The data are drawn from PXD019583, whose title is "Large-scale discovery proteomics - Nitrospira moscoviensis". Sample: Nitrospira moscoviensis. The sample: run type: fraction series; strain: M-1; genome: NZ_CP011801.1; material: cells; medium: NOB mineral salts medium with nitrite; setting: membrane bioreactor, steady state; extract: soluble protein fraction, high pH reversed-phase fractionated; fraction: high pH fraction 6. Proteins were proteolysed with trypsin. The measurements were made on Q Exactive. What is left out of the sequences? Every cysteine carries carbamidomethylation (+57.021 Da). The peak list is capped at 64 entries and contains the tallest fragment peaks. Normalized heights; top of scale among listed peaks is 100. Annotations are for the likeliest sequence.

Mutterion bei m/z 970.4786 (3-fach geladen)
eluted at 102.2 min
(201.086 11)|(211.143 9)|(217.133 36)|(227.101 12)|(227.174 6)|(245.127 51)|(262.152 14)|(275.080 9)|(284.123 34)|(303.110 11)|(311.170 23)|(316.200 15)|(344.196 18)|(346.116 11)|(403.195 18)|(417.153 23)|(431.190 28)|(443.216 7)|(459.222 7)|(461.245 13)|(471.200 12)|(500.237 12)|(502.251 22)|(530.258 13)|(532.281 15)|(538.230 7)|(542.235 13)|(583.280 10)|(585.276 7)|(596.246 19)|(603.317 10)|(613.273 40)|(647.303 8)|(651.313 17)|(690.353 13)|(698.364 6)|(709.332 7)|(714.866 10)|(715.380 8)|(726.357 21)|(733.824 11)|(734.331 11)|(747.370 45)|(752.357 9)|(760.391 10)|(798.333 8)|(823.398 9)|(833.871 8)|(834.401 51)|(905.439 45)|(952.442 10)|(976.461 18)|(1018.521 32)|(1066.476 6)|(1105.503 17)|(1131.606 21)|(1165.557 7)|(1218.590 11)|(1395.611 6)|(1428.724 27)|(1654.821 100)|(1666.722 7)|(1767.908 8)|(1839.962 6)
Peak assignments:
m/z 1654.82: y14+
m/z 613.27: int PVNCAA
m/z 284.12: b3+
m/z 431.19: b4+
m/z 1428.72: y12+
m/z 311.17: int PVN
m/z 417.15: int NCAA
m/z 976.46: y8+
m/z 344.20: int PFV
m/z 403.20: a4+
m/z 1105.50: y9+
m/z 530.26: b5+
m/z 542.24: int PVNCA
m/z 500.24: y4+
m/z 471.20: int PVNC
m/z 1218.59: y10+
m/z 346.12: int NCA
m/z 303.11: int CAA
m/z 760.39: y6+
m/z 714.87: y12++
m/z 823.40: b8-NH3+
m/z 647.30: y5+
m/z 1767.91: y15+
m/z 443.22: y3+
Peptide call: DAPFVPVNCAAIPEPLLESELFGHMR, probability 0.99
Modifications: only the fixed ones
Elemental formula: C131H201N33O38S2
Mass error: -3.8 ppm
Explained intensity: 43%
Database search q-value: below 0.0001
Protein match: Transcriptional regulatory protein ZraR (zraR, A0A0K2GHG5)
Position in protein: 197-222
Protein's organism: Nitrospira moscoviensis
Residues whose order the peaks leave open: D1-P3, P6-A11, P13-E14, P15-L16, S19-E20, H24-R26